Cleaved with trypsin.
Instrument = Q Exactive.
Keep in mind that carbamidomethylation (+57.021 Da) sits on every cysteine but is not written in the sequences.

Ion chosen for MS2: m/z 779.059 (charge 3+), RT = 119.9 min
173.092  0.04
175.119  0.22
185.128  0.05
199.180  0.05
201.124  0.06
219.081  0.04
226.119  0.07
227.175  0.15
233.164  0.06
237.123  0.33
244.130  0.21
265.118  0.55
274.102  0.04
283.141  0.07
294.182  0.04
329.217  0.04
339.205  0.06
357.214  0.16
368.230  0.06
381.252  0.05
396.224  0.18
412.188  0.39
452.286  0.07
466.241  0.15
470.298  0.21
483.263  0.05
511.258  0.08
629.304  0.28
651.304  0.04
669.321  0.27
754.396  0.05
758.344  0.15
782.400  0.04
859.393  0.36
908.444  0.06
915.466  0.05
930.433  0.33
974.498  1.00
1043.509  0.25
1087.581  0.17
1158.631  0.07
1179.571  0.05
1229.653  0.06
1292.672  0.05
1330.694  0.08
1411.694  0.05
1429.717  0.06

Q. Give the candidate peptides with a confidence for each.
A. TYFVPQGISADIIATEYGFSR
Confidence in the match: very strong
Could also be: -

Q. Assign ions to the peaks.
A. AT internal at 173.092; y1 at 175.119; IA internal at 185.128; II-CO internal at 199.180; IS internal at 201.124; PQ internal at 226.119; II internal at 227.175; a2 at 237.123; b2 at 265.118; SAD internal at 274.102; PQG internal at 283.141; PQGI internal at 396.224; b3 at 412.188; y4 at 466.241; a4 at 483.263; b4 at 511.258; y5 at 629.304; y6 at 758.344; y7 at 859.393; y8 at 930.433; y9 at 1043.509; b11 at 1179.571; y13-H2O at 1411.694

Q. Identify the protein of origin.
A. Acetyl-CoA acetyltransferase (Pden_2870, A1B610), residues 143 to 163.

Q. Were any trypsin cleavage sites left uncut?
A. It has none.